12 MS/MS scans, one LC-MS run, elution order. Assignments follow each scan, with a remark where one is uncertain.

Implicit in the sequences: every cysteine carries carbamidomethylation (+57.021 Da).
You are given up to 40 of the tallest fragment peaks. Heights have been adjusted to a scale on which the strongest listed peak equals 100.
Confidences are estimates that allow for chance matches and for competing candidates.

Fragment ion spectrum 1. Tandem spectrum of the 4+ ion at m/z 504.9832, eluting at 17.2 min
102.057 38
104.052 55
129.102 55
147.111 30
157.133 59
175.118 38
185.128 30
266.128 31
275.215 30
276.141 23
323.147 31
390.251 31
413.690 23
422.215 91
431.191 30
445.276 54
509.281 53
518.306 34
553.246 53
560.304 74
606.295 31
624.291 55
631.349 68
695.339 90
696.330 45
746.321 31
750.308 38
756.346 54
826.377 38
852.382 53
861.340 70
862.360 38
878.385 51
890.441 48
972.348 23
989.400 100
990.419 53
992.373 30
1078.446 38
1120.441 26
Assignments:
- y1 +K, 147.111
- y4 +SM(+15.99)K, 509.281
- y5 +D, 624.291
- y6 +A, 695.339
- y7 +M, 826.377
- y7²⁺, 413.690
- y14²⁺, 852.382
- b2 +LA, 185.128
- y1-H2O, 129.102
- y4-CH4SO, 445.276
- y5-CH4SO, 560.304
- y5-H2O, 606.295
- b13-NH3²⁺, 746.321
- a2, 157.133
- imm M, 104.052
Top candidate: LAEQAERYDDMADSM(+15.99)KK - 90%

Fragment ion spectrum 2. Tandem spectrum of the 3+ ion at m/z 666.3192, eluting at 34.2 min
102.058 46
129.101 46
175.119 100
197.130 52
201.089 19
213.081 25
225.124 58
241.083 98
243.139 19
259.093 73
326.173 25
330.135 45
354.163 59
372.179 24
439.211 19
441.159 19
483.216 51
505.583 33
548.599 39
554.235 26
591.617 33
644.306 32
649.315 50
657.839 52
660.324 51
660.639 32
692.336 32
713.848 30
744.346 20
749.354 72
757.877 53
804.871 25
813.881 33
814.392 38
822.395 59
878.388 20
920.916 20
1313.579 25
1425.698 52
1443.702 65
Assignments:
- y1 +R, 175.119
- y11²⁺, 657.839
- y12 +E, 1443.702
- y13²⁺ +A, 757.877
- y14²⁺ +E, 822.395
- y14³⁺, 548.599
- y15³⁺ +E, 591.617
- b2 +(-17.03)-QL, 225.124
- b3 +E, 354.163
- b4 +E, 483.216
- b5 +A, 554.235
- y11-NH3²⁺, 649.315
- y12-H2O, 1425.698
- y12-NH3²⁺, 713.848
- y13-NH3²⁺, 749.354
- y14-NH3²⁺, 813.881
- y15-NH3²⁺, 878.388
- a2, 197.130
- a3, 326.173
- precursor-H2O³⁺, 660.324
- precursor-NH3³⁺, 660.639
- int(EE-H2O), 241.083
- int(EE), 259.093
- int(LEE), 372.179
Top candidate: (-17.03)-QLEEAEEEAQRANANRR - 90%

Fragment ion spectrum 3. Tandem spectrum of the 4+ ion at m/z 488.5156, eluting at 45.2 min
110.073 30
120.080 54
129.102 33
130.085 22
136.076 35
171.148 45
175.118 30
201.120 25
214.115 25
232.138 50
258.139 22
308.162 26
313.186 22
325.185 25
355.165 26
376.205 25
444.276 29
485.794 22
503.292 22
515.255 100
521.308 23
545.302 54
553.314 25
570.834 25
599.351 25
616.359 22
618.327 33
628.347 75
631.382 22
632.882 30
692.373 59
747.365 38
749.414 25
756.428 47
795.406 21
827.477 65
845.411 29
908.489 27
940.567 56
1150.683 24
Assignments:
- y1 +R, 175.118
- y8²⁺, 444.276
- y10²⁺ +AM(+15.99), 553.314
- b5, 618.327
- b6 +E, 747.365
- imm Y, 136.076
Top candidate: KYTPQEVAM(+15.99)ATVTALRR - 90%

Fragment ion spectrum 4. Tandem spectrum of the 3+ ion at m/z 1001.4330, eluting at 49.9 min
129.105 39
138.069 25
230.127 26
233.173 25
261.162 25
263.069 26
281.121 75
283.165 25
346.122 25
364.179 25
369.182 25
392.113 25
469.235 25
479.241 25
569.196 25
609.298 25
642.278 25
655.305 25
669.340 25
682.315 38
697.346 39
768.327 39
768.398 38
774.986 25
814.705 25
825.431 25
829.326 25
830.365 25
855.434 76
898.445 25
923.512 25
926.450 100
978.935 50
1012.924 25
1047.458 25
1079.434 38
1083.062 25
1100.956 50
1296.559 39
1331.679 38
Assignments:
- y6, 655.305
- b6, 469.235
- b9 +KEE, 855.434
- b10 +A, 926.450
- b19²⁺, 978.935
- b21²⁺ +ED, 1100.956
- int(EES), 346.122
Top candidate: SAAPAAKEEAPKEESEESDEDM(+15.99)GFGLFD - 60%

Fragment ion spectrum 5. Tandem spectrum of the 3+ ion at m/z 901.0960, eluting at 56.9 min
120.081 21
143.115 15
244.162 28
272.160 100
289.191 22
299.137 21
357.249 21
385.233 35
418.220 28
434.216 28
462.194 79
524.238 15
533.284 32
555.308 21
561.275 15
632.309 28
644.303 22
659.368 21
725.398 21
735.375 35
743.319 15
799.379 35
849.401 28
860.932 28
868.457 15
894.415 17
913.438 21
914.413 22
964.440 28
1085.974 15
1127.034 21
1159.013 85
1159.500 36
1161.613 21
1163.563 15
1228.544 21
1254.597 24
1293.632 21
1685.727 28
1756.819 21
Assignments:
- y3 +AAK, 289.191
- y7, 799.379
- y8 +N, 913.438
- y11 +SID, 1228.544
- y15, 1685.727
- y21²⁺, 1159.013
- b3 +TGL, 272.160
- y7-CH4SO, 735.375
- a3, 244.162
- int(PSN), 299.137
Top candidate: TGLIPSNYVAEQAESIDNPM(+15.99)HEAAK - 90%

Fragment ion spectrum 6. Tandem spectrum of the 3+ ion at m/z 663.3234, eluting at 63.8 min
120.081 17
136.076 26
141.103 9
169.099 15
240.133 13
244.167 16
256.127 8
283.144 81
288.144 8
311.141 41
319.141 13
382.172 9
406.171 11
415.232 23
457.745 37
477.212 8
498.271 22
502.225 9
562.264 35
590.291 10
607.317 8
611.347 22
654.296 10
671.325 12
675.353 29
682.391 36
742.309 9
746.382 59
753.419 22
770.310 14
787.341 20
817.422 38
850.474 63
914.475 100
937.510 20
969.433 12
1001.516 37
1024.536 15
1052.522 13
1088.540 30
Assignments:
- y2 +PK, 244.167
- y4 +GN, 415.232
- y5 +M(+15.99), 562.264
- y6 +I, 675.353
- y7 +A, 746.382
- y8 +A, 817.422
- y9 +P, 914.475
- y9²⁺, 457.745
- y10 +S, 1001.516
- y11 +S, 1088.540
- b2 +YF, 311.141
- b3 +A, 382.172
- b7, 787.341
- y5-CH4SO, 498.271
- y6-CH4SO, 611.347
- y7-CH4SO, 682.391
- y9-CH4SO, 850.474
- y10-CH4SO, 937.510
- y11-CH4SO, 1024.536
- b7-NH3, 770.310
- b9-H2O, 969.433
- a2, 283.144
- int(PA-CO), 141.103
- int(PA), 169.099
- int(PAA), 240.133
- int(SPA), 256.127
- int(FGN), 319.141
- int(SFGN), 406.171
- imm F, 120.081
- imm Y, 136.076
Top candidate: YFASFGNLSSPAAIM(+15.99)GNPK - 99%

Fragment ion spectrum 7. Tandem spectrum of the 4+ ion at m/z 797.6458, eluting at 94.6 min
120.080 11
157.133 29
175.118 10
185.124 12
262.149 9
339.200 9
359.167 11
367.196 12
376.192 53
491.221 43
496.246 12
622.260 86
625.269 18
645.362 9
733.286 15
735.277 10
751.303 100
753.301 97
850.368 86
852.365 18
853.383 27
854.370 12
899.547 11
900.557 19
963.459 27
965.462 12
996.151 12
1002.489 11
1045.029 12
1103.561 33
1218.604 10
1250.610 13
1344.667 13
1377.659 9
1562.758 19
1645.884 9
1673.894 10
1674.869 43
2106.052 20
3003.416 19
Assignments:
- y1 +R, 175.118
- y2 +S, 262.149
- y3 +N, 376.192
- y4 +D, 491.221
- b5, 622.260
- b6 +E, 751.303
- b10, 1250.610
- y3-NH3, 359.167
- y12-NH3, 1377.659
- b6-H2O, 733.286
Top candidate: SLYEEEICLLQSQISETSVIVKM(+15.99)DNSR - 90%

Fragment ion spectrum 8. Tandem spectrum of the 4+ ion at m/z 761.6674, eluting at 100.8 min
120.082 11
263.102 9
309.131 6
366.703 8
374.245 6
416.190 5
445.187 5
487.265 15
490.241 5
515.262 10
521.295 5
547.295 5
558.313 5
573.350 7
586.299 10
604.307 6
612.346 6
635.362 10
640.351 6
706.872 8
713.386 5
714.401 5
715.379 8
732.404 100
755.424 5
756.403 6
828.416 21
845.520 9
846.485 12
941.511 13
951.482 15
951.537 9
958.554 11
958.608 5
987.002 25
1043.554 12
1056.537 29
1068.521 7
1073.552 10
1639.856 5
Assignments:
- y4, 374.245
- y7 +GGF, 635.362
- y8 +P, 732.404
- y8²⁺, 366.703
- y10 +II, 958.554
- b6, 612.346
- b7 +T, 713.386
- b8 +D, 828.416
- b9 +L, 941.511
- b10 +D, 1056.537
- b13²⁺ +KLD, 706.872
- b14²⁺ +V, 756.403
- b16 +GA, 1639.856
- b16³⁺, 547.295
- b18²⁺ +FD, 951.482
- b19²⁺ +A, 987.002
- b20²⁺ +L, 1043.554
- y8-NH3, 715.379
- b12-H2O²⁺, 640.351
- int(FD), 263.102
- int(PGGFG), 416.190
- int(PGGFGV), 515.262
- imm F, 120.082
Top candidate: IARGDVTDLDKLDVGAFDALIIPGGFGVAK - 90%

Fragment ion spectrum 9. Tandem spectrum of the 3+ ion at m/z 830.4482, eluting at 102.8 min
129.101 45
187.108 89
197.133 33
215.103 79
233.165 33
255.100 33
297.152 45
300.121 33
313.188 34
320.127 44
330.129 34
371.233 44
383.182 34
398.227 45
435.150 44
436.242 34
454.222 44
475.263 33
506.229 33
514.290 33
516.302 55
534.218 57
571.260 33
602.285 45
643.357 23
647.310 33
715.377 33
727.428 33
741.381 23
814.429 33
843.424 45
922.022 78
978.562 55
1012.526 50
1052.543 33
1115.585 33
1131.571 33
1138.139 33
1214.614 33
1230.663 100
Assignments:
- y11, 1230.663
- y18²⁺, 922.022
- y19²⁺ +L, 978.562
- y22²⁺ +DGF, 1138.139
- b2 +DV, 215.103
- b3 +D, 330.129
- b5 +GF, 534.218
- b6 +L, 647.310
- b12, 1131.571
- y13-H2O²⁺, 727.428
- a2, 187.108
- int(PEFID), 602.285
Top candidate: DVDGFLVGGASLKPEFIDIINAKA - 90%
Organism: Cyprinus carpio

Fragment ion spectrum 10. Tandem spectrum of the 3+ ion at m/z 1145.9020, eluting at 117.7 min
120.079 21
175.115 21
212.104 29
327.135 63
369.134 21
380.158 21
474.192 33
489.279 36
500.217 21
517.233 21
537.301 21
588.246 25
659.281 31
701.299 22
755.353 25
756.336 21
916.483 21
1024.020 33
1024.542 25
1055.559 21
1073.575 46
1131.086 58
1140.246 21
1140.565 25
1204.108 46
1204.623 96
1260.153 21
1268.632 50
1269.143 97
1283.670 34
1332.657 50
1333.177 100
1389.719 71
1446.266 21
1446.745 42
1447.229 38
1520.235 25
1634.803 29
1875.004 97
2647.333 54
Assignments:
- y4, 489.279
- y8, 916.483
- y16, 1875.004
- y18²⁺ +GD, 1024.020
- y19²⁺ +V, 1073.575
- y21²⁺ +FN, 1204.108
- y22²⁺ +E, 1268.632
- y23²⁺ +Q, 1332.657
- b6, 659.281
- y9-NH3, 1055.559
- y11-NH3, 1283.670
- y22-NH3²⁺, 1260.153
- y23-NH3, 2647.333
- b4-H2O, 380.158
- precursor-NH3³⁺, 1140.246
- imm F, 120.079
- y22²⁺ iso1, 1269.143
Top candidate: APNDFNLQEFNVGDYIQAVLDRNLAENISR - 90%

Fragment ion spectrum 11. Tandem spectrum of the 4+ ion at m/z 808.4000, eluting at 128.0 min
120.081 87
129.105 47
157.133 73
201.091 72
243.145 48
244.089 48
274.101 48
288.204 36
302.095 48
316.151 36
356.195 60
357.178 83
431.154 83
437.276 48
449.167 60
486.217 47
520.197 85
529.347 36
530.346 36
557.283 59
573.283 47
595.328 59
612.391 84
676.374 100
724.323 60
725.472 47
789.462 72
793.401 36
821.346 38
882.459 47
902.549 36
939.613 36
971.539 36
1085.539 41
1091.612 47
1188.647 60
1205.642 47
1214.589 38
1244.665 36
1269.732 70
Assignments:
- y2 +LR, 288.204
- y4 +QL, 529.347
- y5 +M(+15.99), 676.374
- y6 +I, 789.462
- y7 +L, 902.549
- y10 +DST, 1205.642
- y18²⁺, 1085.539
- b4, 449.167
- b5 +A, 520.197
- y10-NH3, 1188.647
- b4-H2O, 431.154
- int(DDA), 302.095
- int(LDQ), 357.178
- int(ELDQ), 486.217
- imm F, 120.081
Top candidate: AFDDAIAELDQLTEDSYKDSTLIM(+15.99)QLLR - 90%

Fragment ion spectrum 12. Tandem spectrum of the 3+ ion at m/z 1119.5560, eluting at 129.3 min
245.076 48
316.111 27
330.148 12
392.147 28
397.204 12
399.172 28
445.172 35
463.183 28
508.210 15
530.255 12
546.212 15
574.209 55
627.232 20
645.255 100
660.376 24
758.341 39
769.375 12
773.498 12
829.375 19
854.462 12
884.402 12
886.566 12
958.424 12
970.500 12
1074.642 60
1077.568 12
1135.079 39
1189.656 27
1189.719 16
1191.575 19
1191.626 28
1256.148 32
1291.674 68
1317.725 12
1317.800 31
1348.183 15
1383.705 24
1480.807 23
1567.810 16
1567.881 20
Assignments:
- y5, 660.376
- y7 +LI, 886.566
- y9 +ST, 1074.642
- y10 +D, 1189.656
- y12 +YK, 1480.807
- y13 +S, 1567.881
- y16²⁺ +NEE, 970.500
- y18²⁺ +TL, 1077.568
- y19²⁺ +D, 1135.079
- y20²⁺ +L, 1191.626
- y21²⁺ +E, 1256.148
- y22²⁺ +A, 1291.674
- y23²⁺ +I, 1348.183
- y24²⁺ +A, 1383.705
- b3-NH3, 330.148
- b4-NH3, 445.172
- b5-NH3, 574.209
- b6-NH3, 645.255
- b7-NH3, 758.341
- b8-NH3, 829.375
- b9-NH3, 958.424
- int(FDE), 392.147
- int(AFDE), 463.183
Top candidate: QAFDEAIAELDTLNEESYKDSTLIMQLLR - 99%

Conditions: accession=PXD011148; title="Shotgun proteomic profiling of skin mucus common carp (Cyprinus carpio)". The sample under study is from Cyprinus carpio. Mucus solubilized in urea/thiourea/CHAPS lysis buffer, sonicated; 1D SDS-PAGE, silver staining, in-gel trypsin digestion; nano-LC on a 25 cm PepMap C18 column, TripleTOF 5600+ with IDA library runs and SWATH quantification. Conditions of this sample: material: skin mucus; treatment: Ichthyophthirius multifiliis exposure by cohabitation; time: 1 day post-exposure; group: exposed 1 day. Digestion protease: trypsin. Which instrument? TripleTOF 5600.